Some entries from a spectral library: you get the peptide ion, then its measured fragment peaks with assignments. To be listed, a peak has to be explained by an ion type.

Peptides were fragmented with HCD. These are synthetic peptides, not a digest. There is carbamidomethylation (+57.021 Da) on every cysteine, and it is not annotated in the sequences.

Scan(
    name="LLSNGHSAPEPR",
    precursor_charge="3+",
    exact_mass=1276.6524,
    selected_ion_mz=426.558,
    mz=np.array([110.071, 158.093, 167.093, 175.119, 195.088, 199.180, 202.082, 225.098, 227.102, 227.175, 255.145, 264.109, 272.171, 282.118, 388.196, 396.162, 397.205, 481.244, 498.267, 526.246, 569.304, 638.328, 656.335, 793.393, 850.413]),
    intensity=np.array([29.1, 3.4, 8.6, 16.5, 9.1, 35.6, 4.3, 4.8, 4.2, 4.6, 21.4, 5.5, 100.0, 3.5, 6.5, 7.6, 5.6, 7.0, 29.7, 4.6, 23.0, 2.8, 54.0, 5.8, 6.8]),
    annotation=["imm H", "y1-NH3", "internal-GH-CO", "y1", "internal-GH", "a2", "internal-SN", "internal-HS", "internal-PE", "b2", "y2-NH3", "internal-GHS-H2O", "y2", "internal-GHS", "y7-H2O^2+", "internal-SNGH", "y7^2+", "y4-NH3", "y4", "y10^2+", "y5", "y6-H2O", "y6", "y7", "y8"]
)
Confidence: secure

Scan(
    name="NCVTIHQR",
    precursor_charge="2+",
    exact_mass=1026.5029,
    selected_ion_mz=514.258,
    mz=np.array([110.071, 175.118, 275.080, 303.177, 374.151, 440.235, 457.238, 505.743, 553.319, 654.367, 753.437]),
    intensity=np.array([20.5, 14.3, 55.6, 17.1, 15.6, 37.4, 11.7, 16.1, 20.0, 100.0, 73.2]),
    annotation=["imm H", "y1", "b2", "y2", "b3", "y3", "y7^2+", "p-NH3^2+", "y4", "y5", "y6"]
)
Confidence: secure